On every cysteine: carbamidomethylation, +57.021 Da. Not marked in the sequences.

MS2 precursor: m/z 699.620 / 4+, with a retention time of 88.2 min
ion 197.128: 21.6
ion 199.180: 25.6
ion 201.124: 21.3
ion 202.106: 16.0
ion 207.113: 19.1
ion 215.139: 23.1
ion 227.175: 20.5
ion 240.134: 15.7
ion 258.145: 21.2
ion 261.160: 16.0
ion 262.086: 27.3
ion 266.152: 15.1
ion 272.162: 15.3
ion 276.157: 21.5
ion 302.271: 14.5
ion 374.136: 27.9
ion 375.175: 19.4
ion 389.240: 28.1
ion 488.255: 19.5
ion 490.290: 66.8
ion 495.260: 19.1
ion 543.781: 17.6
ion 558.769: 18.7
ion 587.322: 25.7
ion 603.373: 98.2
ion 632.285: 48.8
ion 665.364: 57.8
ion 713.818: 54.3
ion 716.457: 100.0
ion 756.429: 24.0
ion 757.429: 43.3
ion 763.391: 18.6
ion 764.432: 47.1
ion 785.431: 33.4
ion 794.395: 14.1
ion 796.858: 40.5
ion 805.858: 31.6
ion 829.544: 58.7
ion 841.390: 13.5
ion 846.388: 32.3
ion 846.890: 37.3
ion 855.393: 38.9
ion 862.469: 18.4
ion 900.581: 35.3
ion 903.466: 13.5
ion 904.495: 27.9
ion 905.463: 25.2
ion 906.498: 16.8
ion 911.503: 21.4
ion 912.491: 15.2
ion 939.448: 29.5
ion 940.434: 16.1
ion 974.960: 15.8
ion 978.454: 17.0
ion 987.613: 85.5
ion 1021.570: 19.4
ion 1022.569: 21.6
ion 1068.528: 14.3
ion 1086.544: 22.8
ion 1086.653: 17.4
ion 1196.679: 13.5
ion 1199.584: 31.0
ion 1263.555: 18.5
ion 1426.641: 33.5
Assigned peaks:
y2 +EK 276.157
y3 +L 389.240
y4 +T 490.290
y5 +I 603.373
y6 +L 716.457
y7 +L 829.544
y8 +A 900.581
y9 +S 987.613
b7 785.431
b10 2+ +TDD 558.769
b11 +M(ox) 1263.555
b11 2+ 632.285
b12 +Y 1426.641
b12 2+ 713.818
b14 2+ +PS 805.858
b15 2+ +V 855.393
y2-H2O 258.145
b14-H2O 2+ 796.858
b15-H2O 2+ 846.388
b15-NH3 2+ 846.890
b17-H2O 2+ 939.448
b18-H2O 2+ 974.960
int. IT-H2O 197.128
int. LL-CO 199.180
int. VT 201.124
int. IT 215.139
int. LL 227.175
int. SAL 272.162
Sequences that fit: {"KHVTYGVTDDM(ox)YPSVVSALLITLEK": "very strong, 99%"}
Mods: oxidation on M11; Molecular formula: C126H203N29O40S; Cleavages seen: 14 of 24; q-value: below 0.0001

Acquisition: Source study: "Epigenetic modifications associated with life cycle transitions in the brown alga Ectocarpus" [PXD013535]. Derived from Ectocarpus siliculosus. Sample details: strain: Ec32; material: histones from isolated nuclei; extract: acid-extracted histones, SDS-PAGE gel band, protease digest. For digestion, trypsin was used. The spectra come from Q Exactive HF-X, and fragmentation was by HCD.